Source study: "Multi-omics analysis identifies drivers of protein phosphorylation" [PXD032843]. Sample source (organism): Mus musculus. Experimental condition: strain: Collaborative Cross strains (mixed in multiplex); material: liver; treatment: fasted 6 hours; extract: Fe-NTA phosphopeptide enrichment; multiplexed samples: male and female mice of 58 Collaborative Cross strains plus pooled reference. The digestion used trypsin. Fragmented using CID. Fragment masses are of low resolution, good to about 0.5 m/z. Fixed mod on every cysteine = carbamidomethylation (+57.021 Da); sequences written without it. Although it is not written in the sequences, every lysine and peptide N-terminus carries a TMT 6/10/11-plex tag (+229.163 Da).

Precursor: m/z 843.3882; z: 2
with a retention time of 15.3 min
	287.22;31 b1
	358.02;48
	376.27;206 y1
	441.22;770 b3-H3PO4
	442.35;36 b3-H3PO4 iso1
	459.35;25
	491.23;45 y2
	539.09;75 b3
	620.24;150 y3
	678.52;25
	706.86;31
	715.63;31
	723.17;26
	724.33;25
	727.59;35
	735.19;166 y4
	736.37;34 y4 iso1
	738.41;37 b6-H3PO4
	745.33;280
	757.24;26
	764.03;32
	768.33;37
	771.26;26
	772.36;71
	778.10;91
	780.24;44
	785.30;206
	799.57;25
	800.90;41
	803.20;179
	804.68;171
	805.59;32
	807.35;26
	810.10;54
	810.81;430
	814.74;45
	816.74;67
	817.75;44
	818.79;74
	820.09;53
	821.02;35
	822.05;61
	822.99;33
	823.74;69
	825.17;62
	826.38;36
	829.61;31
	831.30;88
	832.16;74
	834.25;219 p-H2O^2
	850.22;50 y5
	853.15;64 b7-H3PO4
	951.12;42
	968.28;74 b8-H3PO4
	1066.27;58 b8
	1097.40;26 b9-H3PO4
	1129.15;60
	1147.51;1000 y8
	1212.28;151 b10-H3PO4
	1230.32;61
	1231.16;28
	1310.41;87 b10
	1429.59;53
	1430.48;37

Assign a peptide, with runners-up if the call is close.
GAT(ph)PAEDDEDK
Posterior probability: 99%